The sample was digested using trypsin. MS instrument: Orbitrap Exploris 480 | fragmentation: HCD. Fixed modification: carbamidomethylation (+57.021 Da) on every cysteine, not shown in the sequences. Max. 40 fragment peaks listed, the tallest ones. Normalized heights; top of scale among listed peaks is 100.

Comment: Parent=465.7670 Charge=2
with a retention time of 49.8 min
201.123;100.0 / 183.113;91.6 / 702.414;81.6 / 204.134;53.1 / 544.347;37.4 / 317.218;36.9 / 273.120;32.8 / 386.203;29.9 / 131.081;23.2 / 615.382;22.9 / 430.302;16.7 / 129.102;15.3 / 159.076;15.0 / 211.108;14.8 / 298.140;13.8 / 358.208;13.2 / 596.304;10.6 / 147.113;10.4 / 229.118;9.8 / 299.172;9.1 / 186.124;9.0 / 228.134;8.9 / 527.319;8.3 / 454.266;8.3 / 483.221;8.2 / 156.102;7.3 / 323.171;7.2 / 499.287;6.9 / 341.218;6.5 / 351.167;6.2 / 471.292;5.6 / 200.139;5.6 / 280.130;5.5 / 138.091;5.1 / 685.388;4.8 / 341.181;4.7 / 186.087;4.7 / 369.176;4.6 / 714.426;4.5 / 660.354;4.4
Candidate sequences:
#1 EVSANLLGK, 0.99
PTMs: none
Chemical formula: C40H71N11O14
Theoretical neutral mass: 929.5182 Da
Mass error: +1.3 ppm
Matched intensity: 78%
Bonds covered: 7 of 8
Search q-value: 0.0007
Neutral mass: 929.519 Da
Order not shown by the fragments: E1-V2
Annotated peaks: 129.102 is y1-H2O; 131.081 is internal-SA-CO; 147.113 is y1; 159.076 is internal-SA; 186.087 is internal-AN; 186.124 is y2-H2O; 200.139 is internal-NL-CO; 201.123 is a2; 204.134 is y2; 211.108 is b2-H2O; 228.134 is internal-NL; 229.118 is b2; 273.120 is internal-SAN; 298.140 is b3-H2O; 299.172 is internal-ANL; 317.218 is y3; 341.218 is internal-NLL; 369.176 is b4-H2O; 386.203 is internal-SANL; 430.302 is y4; 483.221 is b5-H2O; 527.319 is y5-NH3; 544.347 is y5; 596.304 is b6-H2O; 615.382 is y6; 685.388 is y7-NH3; 702.414 is y7